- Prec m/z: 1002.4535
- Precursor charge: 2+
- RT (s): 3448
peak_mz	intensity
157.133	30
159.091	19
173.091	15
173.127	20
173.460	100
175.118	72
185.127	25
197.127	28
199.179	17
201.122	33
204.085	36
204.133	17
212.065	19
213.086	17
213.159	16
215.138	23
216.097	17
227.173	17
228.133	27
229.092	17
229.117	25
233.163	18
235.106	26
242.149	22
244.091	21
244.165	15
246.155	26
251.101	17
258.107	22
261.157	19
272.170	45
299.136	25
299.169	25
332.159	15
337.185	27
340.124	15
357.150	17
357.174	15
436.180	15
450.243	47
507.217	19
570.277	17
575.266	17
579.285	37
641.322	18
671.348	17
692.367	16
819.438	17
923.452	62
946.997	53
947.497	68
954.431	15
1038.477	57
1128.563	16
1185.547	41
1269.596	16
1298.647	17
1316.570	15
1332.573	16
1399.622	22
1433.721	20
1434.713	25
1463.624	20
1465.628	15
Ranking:
- ALNNQMM[+15.9949]FDGSSIEGFAR | uncertain, 60%
- ALNNQM[+15.9949]MFDGSSIEGFAR | outside chance, 35%
Measured neutral mass: 2002.892 Da
Peak annotations for the leading candidate: y1+ at 175.118, y9+ at 923.452, y10+ at 1038.477, y4+ at 450.243, y11+ at 1185.547, y5+ at 579.285, a2+ at 157.133, y2+ at 246.155, b2+ at 185.127, b3+ at 299.169, y13-CH4SO+ at 1399.622, y13+ at 1463.624, internal-NNQ at 357.150, y12+ at 1332.573, y6+ at 692.367

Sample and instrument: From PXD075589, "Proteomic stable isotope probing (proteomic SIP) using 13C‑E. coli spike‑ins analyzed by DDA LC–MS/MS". Fecal and culture pellets lysed in SDS/DTT with sonication, TCA/acetone precipitation, urea resolubilisation, iodoacetamide alkylation, FASP trypsin digestion, desalting; spike-in mixes analysed by nanoLC-MS/MS (XSelect CSH C18) on Orbitrap Fusion in DDA mode. Experimental condition: organism: mouse gut microbiome with Escherichia coli spike-in; material: feces peptides spiked with E. coli peptides; treatment: 13C-labeled E. coli peptide spike-in; dose: 50 atom% 13C. Proteolysis was carried out with trypsin. Instrument: Orbitrap Fusion (fragmentation by HCD).